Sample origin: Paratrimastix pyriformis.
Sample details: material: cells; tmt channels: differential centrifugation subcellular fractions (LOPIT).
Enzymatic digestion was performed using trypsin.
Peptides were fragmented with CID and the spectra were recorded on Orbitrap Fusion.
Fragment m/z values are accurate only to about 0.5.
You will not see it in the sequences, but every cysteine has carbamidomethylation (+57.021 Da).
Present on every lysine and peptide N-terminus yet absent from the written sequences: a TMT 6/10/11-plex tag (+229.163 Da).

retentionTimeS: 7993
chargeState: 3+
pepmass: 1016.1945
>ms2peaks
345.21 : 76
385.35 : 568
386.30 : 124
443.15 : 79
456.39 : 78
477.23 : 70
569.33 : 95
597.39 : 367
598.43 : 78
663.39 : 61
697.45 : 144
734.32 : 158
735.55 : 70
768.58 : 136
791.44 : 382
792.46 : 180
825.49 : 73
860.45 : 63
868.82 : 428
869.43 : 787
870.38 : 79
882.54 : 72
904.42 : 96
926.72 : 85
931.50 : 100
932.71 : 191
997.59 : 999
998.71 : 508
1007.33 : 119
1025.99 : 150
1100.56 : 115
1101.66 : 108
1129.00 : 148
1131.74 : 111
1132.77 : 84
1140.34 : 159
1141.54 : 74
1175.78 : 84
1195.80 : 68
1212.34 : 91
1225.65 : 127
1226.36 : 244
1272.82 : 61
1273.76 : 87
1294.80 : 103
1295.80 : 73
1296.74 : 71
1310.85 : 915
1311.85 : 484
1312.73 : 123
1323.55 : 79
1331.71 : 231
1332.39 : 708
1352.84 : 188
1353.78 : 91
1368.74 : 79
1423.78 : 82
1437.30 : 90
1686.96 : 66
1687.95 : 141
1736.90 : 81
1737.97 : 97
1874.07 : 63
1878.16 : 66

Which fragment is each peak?
385.35 y_3; 597.39 y_5; 734.32 y_6; 791.44 y_7; 904.42 y_8; 1131.74 y_10; 1294.80 y_11; 1423.78 y_12; 1736.90 y_15; 869.43 y_15(2+); 926.72 y_16(2+); 1025.99 y_18(2+); 1140.34 y_21(2+); 1175.78 y_22(2+); 1352.84 y_25(2+); 456.39 b_2; 569.33 b_3; 697.45 b_4; 768.58 b_5; 825.49 b_6; 882.54 b_7; 997.59 b_8; 1195.80 b_10; 1310.85 b_11; 1129.00 b_19(2+); 1225.65 b_21(2+); 1331.71 b_23(2+); 386.30 y_3+i; 598.43 y_5+i; 792.46 y_7+i; 998.71 b_8+i; 1132.77 y_10+i; 1295.80 y_11+i; 1311.85 b_11+i; 1737.97 y_15+i

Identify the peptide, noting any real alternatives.
LLLQAGGDPTDPSEEYLNIGHPDPLR
Certainty: 99%
Next best: none in contention

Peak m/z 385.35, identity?
Ion y_3 is the peak at m/z 385.35: the last 3 residues (PLR), charge 1+.

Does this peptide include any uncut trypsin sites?
None present.

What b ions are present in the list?
b2, b3, b4, b5, b6, b7, b8, b10, b11, b19, b21 and b23.